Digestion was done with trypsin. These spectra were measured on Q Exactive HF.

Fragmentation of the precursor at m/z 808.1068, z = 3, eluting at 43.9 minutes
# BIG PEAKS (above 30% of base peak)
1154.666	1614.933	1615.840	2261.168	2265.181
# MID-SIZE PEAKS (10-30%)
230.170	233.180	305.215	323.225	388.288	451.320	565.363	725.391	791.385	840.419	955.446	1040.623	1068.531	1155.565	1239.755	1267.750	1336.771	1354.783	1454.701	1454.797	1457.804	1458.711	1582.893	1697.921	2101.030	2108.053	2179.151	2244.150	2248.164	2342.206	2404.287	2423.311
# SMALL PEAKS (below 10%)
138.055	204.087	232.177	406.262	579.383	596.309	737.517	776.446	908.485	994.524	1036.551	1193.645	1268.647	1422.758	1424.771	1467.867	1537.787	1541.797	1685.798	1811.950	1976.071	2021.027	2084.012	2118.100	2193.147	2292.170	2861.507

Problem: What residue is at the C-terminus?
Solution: That is lysine (K).

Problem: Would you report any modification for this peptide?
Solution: Yes: a TMTpro tag on the N-terminus, a TMTpro tag on K1, carbamidomethylation on C11 and a TMTpro tag on K13.

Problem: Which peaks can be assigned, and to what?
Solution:
| m/z | ion |
|---|---|
| 451.320 | y(1) +K[+304.2071] |
| 565.363 | y(2) +N |
| 725.391 | y(3) +C[+57.0215] |
| 840.419 | y(4) +D |
| 955.446 | y(5) +D |
| 1068.531 | y(6) +L |
| 1155.565 | y(7) +S |
| 1268.647 | y(8) +L |
| 1685.798 | y(12) |
| 737.517 | b(1) +[+304.2071]-K[+304.2071] |
| 1040.623 | b(4) +SSE |
| 1154.666 | b(5) +N |
| 1267.750 | b(6) +L |
| 1354.783 | b(7) +S |
| 1467.867 | b(8) +L |
| 1582.893 | b(9) +D |
| 1697.921 | b(10) +D |
| 1336.771 | b(7)-H2O |
| 1239.755 | a(6) |
| 305.215 | cleaved tag |

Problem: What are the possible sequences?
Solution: [+304.2071]-K[+304.2071]SSENLSLDDC[+57.0215]NK[+304.2071], very high

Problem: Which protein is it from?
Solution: MAP7 domain-containing protein 2 (Map7d2, D4A4L4), residues 732 to 744.

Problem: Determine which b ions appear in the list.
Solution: b1, b4, b5, b6, b7, b8, b9 and b10.